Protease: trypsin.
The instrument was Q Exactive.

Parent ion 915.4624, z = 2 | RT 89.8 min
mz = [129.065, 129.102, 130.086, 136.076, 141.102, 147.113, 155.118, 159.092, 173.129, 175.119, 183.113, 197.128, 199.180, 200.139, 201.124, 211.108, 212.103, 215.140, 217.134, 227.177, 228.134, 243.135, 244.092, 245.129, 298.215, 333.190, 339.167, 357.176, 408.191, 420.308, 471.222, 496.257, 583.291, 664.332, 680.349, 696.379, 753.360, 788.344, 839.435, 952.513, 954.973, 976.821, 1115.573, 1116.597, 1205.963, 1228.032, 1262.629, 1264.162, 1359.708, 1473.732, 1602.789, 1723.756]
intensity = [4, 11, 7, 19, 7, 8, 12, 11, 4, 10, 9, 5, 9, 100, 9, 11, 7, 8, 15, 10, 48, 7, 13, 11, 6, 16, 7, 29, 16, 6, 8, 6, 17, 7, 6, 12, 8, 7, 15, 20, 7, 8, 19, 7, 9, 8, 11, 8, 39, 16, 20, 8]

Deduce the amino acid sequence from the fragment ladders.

Precursor m/z 915.4624, charge 2+, neutral mass 1828.910 Da.

y ions in order from the C-terminus, measured from water plus a proton (19.018):
y1 147.113: +128.095 = K
y2 333.190: +186.077 = W
y3 496.257: +163.067 = Y
y4 583.291: +87.034 = S
y5 696.379: +113.088 = L/I
y6 839.435: +143.056 = E(+14.02)
y7 952.513: +113.078 = L/I
y8 1115.573: +163.060 = Y
y9 1262.629: +147.056 = F
y11 1473.732: +211.103 = a gap, perhaps N + P
y12 1602.789: +129.057 = E
The whole peptide (MH+) lies 227.13 above the last y ion, matching a gap, perhaps A + R, or L/I + N, or Q + V

The b series goes from the N-terminus, and its starting value is a proton (1.007):
b2 228.134: +227.127 = a gap, perhaps A + R, or L/I + N, or Q + V
b3 357.176: +129.042 = E
b4 471.222: +114.046 = N

Joining the ladders at b 471.222 and y 1262.629: 97.07 = P

Together the steps give [227.127 Da]ENPFYLE[Methyl]LSYWK, with each open stretch written as its mass. Leu and Ile weigh the same, so both are written L.

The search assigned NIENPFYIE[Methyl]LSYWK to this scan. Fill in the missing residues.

Gap 227.127 -> NI (227.127)
The peptide's calculated mass is 1828.904 Da.

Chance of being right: 90%
Peak assignments:
- 129.102: y1-H2O
- 130.086: y1-NH3
- 136.076: Imm-Y
- 147.113: y1
- 159.092: Imm-W
- 173.129: int. LS-CO
- 183.113: int. LS-H2O
- 200.139: a2
- 201.124: int. LS
- 211.108: b2-NH3
- 212.103: int. NP
- 215.140: int. IE-CO
- 217.134: int. PF-CO
- 228.134: b2
- 243.135: int. IE
- 244.092: int. EN
- 245.129: int. PF
- 333.190: y2
- 339.167: b3-H2O
- 357.176: b3
- 408.191: int. PFY
- 471.222: b4
- 496.257: y3
- 583.291: y4
- 664.332: int. PFYIE[Methyl]
- 680.349: y10++
- 696.379: y5
- 839.435: y6
- 952.513: y7
- 1115.573: y8
- 1262.629: y9
- 1359.708: y10
- 1473.732: y11
- 1602.789: y12